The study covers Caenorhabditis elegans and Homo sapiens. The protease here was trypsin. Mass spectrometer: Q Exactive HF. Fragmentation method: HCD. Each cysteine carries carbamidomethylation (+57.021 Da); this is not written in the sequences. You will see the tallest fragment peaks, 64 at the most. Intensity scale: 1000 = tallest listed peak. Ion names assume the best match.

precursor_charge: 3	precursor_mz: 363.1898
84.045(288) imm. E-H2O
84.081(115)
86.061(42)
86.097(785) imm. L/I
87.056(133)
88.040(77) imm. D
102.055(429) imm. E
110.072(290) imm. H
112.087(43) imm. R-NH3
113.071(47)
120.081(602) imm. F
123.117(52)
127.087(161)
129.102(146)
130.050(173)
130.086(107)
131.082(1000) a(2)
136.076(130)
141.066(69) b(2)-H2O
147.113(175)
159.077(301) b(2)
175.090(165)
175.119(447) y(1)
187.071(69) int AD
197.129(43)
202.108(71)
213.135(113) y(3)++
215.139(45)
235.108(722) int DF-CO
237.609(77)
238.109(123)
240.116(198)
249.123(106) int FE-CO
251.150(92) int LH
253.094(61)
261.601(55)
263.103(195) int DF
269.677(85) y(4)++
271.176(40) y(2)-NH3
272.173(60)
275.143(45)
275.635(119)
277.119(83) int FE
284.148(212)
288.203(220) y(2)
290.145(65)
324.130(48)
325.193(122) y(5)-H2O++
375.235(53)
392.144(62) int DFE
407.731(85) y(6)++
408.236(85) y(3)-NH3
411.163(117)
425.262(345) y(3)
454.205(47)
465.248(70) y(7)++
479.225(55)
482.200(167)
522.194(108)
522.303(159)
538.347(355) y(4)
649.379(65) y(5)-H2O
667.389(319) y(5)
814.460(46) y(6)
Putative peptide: SADFELHIR
Posterior probability: 99%
Modified residues: none
Formula: C48H74N14O15
Calculated monoisotopic mass: 1086.5458 Da
Mass error: +1.6 ppm
Matched intensity: 69%
Cleavages seen: 7 of 8
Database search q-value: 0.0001
From protein: Fatty acid synthase (fasn-1, P91871)
Species: Caenorhabditis elegans
Order not shown by the fragments: S1-A2